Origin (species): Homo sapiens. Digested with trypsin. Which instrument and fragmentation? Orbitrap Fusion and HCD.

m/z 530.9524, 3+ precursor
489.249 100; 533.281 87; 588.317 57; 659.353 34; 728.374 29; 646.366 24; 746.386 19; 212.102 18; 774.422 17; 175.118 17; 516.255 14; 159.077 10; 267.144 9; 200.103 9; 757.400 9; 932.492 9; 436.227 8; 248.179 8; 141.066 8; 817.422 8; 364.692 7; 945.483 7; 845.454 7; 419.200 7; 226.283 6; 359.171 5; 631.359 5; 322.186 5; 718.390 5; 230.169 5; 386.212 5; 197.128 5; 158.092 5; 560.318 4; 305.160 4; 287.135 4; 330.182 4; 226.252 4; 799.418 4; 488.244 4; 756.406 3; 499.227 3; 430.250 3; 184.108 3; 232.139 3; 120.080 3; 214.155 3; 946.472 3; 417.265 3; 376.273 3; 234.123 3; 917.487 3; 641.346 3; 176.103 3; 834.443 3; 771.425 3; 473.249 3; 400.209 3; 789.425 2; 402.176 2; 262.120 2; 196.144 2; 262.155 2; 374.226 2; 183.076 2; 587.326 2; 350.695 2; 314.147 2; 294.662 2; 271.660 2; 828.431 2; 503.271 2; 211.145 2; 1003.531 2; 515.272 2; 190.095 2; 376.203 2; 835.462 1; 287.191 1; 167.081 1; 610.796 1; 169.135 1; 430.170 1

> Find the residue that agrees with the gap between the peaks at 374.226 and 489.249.
That is a gap of 115.023, so it matches aspartate (D) (residue mass 115.027).

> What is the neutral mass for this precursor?
Evaluating 3 × (m/z − 1.00728) gives 1589.835 Da.

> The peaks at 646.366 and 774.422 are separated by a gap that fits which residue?
Gap: 128.056 | Match: glutamine (Q) | Residue mass: 128.059

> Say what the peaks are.
b3 = 489.25; y4 = 533.28; b4 = 588.32; b5 = 659.35; b6-H2O = 728.37; y5 = 646.37; b6 = 746.39; PN internal = 212.10; y6 = 774.42; y1 = 175.12; y4-NH3 = 516.26; AS internal = 159.08; y4 2+ = 267.14; AQ internal = 200.10; y6-NH3 = 757.40; y8 = 932.49; y3 = 436.23; AS-H2O internal = 141.07; b7 = 817.42; b8 = 945.48; y7 = 845.45; y3-NH3 = 419.20; PNF internal = 359.17; a5 = 631.36; y2 = 322.19; a6 = 718.39; intact tag = 230.17; y1-NH3 = 158.09; a4 = 560.32; y2-NH3 = 305.16; SAQ internal = 287.14; b7-H2O = 799.42; PN-CO internal = 184.11; Imm-F = 120.08; NF-CO internal = 234.12; a8 = 917.49; b5-H2O = 641.35; a7 = 789.43; NF internal = 262.12; b2 = 374.23; y7-NH3 = 828.43; LP internal = 211.15; y9 = 1003.53; y4-H2O = 515.27; b1 = 287.19

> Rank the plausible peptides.
* [TMT6plex]-GSDVASAQLPNFR	99%

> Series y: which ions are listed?
y1, y2, y3, y4, y5, y6, y7, y8 and y9.

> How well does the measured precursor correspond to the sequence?
The mass error is -0.7 ppm, as the calculated m/z is 530.9528.